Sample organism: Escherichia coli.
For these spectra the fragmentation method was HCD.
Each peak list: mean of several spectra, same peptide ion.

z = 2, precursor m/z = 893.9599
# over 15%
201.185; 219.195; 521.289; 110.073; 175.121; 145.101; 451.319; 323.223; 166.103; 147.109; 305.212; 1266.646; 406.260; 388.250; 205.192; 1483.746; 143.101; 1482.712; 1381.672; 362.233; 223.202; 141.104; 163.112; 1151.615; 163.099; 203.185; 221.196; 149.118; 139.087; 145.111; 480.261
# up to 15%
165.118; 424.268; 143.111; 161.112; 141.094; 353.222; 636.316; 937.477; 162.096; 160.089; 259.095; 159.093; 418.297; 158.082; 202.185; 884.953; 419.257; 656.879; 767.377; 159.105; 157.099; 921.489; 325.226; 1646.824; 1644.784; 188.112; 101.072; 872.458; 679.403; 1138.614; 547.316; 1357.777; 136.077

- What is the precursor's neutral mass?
  The value is 1785.905 Da, the product of (m/z − 1.00728) and 2.

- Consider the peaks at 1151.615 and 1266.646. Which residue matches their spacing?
  The observed gap, 115.031, agrees with the residue mass of aspartate (D), 115.027.

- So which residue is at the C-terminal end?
  Arginine, i.e. R.

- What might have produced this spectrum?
  1) [iTRAQ8plex]-TN[Deamidated]DTLAVTGEAFSR (0.99)

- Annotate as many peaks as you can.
  y1 at 175.121, tag ion at 305.212, b1 at 406.260, y4 at 480.261, b2 at 521.289, b3 at 636.316, y7 at 767.377, precursor-H2O^2 at 884.953, b6 at 921.489, y9 at 937.477, y11 at 1151.615, y12 at 1266.646, y13 at 1381.672

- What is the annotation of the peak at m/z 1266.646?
  The signal at m/z 1266.646 corresponds to y12, namely the last 12 residues (DTLAVTGEAFSR), charge 1+.

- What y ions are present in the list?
  y1, y4, y7, y9, y11, y12 and y13.

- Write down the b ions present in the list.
  b1, b2, b3 and b6.

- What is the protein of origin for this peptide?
  L-cystine-binding protein TcyJ (tcyJ, P0AEM9), residues 208 to 221.